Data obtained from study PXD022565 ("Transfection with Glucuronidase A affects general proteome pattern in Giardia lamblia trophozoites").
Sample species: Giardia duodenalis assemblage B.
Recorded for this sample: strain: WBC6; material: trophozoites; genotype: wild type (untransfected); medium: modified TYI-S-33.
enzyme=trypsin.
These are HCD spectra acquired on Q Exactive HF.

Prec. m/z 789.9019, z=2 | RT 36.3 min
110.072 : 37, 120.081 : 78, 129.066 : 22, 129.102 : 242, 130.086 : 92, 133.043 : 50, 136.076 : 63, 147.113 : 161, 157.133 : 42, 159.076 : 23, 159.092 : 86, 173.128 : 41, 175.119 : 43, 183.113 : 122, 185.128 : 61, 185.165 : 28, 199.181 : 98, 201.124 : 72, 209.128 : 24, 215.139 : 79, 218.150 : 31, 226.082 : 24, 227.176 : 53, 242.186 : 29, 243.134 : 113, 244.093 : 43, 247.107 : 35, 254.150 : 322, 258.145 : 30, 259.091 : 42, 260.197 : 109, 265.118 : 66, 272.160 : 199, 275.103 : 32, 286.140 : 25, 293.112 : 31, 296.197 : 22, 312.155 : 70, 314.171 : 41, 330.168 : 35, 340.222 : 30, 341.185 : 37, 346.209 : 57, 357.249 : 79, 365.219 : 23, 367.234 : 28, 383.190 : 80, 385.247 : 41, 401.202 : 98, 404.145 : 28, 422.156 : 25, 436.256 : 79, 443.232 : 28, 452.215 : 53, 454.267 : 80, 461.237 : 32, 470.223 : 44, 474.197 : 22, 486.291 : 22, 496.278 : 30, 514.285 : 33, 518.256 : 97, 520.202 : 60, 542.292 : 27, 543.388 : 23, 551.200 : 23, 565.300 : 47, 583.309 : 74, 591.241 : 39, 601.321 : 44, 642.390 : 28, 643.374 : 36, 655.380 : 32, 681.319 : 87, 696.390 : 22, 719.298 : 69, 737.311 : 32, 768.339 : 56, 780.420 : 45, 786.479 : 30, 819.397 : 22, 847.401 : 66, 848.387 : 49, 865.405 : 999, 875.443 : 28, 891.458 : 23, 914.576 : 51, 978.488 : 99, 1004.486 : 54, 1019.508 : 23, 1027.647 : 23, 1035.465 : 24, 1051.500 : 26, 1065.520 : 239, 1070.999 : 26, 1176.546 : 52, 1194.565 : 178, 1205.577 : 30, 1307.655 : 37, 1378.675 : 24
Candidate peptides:
- LSALESLPSYGDAQK 99%
Formula: C69H111N17O25 | Monoisotopic mass: 1577.7937 Da | Matched intensity: 66% | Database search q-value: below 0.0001
Fragment annotation:
m/z 129.10: y1-H2O
m/z 130.09: y1-NH3
m/z 136.08: imm(Y)
m/z 147.11: y1
m/z 157.13: AL-CO internal
m/z 159.08: SA internal
m/z 173.13: a2
m/z 183.11: b2-H2O
m/z 185.13: AL internal
m/z 201.12: b2
m/z 215.14: LE-CO internal
m/z 243.13: LE internal
m/z 244.09: GDA internal
m/z 254.15: b3-H2O
m/z 258.15: y2-NH3
m/z 272.16: b3
m/z 312.16: LES-H2O internal
m/z 314.17: ALE internal
m/z 330.17: LES internal
m/z 346.21: y3
m/z 357.25: a4
m/z 367.23: b4-H2O
m/z 385.25: b4
m/z 401.20: SALE internal
m/z 461.24: y4
m/z 486.29: a5
m/z 496.28: b5-H2O
m/z 514.29: b5
m/z 518.26: y5
m/z 520.20: PSYGD internal
m/z 583.31: b6-H2O
m/z 591.24: PSYGDA internal
m/z 601.32: b6
m/z 681.32: y6
m/z 696.39: b7-H2O
m/z 847.40: y8-H2O
m/z 848.39: y8-NH3
m/z 865.41: y8
m/z 978.49: y9
m/z 1065.52: y10
m/z 1176.55: y11-H2O
m/z 1194.57: y11
m/z 1307.66: y12
m/z 1378.68: y13